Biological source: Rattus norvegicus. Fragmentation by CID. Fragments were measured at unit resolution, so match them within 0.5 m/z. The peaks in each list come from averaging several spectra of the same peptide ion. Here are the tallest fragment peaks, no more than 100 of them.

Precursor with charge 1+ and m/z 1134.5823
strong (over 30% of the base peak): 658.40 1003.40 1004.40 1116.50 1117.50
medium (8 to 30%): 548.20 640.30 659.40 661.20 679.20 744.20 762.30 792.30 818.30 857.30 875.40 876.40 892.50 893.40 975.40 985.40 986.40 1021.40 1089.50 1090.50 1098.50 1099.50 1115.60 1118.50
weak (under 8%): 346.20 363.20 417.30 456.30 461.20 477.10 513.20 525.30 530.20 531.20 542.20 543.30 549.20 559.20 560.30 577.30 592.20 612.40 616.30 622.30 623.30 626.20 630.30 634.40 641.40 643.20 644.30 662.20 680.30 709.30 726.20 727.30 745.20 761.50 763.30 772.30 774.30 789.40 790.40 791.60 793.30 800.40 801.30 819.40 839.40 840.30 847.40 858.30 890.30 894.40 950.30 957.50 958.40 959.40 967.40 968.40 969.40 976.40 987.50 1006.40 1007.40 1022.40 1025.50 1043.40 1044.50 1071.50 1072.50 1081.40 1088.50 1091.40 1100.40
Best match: KITISDC[+57.0215]GQL
Chance of being right: 0.99
Chemical formula: C47H83N13O17S
Theoretical neutral mass: 1133.5751 Da
Matched intensity: 57%
Bonds covered: 7 of 9
Protein match: Peptidyl-prolyl cis-trans isomerase A (Ppia, P10111)
Order not shown by the fragments: K1-I2, S5-D6
Ions assigned: 640.30 (b6-H2O) | 641.40 (b6-H2O isotope) | 658.40 (b6) | 659.40 (b6 isotope) | 661.20 (y6-H2O) | 662.20 (y6-H2O isotope) | 679.20 (y6) | 680.30 (y6 isotope) | 792.30 (y7) | 793.30 (y7 isotope) | 818.30 (b7) | 819.40 (b7 isotope) | 857.30 (b8-H2O) | 858.30 (b8-H2O isotope) | 875.40 (b8) | 876.40 (b8 isotope) | 893.40 (y8) | 894.40 (y8 isotope) | 975.40 (a9) | 985.40 (b9-H2O) | 1003.40 (b9) | 1004.40 (b9 isotope) | 1116.50 (p-H2O) | 1117.50 (p-NH3)